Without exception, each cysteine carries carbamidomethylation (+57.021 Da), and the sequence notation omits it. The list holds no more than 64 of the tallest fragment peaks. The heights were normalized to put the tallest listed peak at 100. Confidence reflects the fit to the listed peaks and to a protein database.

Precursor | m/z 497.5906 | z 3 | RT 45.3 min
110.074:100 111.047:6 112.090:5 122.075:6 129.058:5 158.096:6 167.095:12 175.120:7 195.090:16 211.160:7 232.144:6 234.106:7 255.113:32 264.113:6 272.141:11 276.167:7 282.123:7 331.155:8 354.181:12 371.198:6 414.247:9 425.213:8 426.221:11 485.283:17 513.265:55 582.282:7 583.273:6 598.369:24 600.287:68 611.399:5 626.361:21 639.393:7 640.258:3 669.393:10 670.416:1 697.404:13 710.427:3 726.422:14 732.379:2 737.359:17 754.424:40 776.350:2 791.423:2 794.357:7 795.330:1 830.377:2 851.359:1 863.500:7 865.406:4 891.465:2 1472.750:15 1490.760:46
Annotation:
175.120,y1 +R
232.144,y2 +G
426.221,y4 +GH
600.287,y6 +SS
794.357,y8 +GH
865.406,y9 +A
272.141,b2 +DR
371.198,b3 +V
626.361,b6 +AAL
697.404,b7 +A
754.424,b8 +G
891.465,b9 +H
582.282,y6-H2O
776.350,y8-H2O
255.113,b2-NH3
354.181,b3-NH3
425.213,b4-NH3
598.369,a6
1490.760,parent
167.095,internal GH-CO
195.090,internal GH
282.123,internal GHS
110.074,immonium H
Possible sequences:
1. DRVAALAGHSSGHGR - high
Modifications: none; Mass error: +0.1 ppm; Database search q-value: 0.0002; Observed mass: 1489.750 Da; Order not shown by the fragments: D1-R2, A4-L6, G12-H13

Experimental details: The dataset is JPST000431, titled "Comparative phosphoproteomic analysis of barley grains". Experimental condition: organism: Hordeum vulgare; material: seed embryo; extract: phosphopeptide enrichment (HAMMOC). The enzyme used for digestion was trypsin. The spectra were recorded on TripleTOF 5600.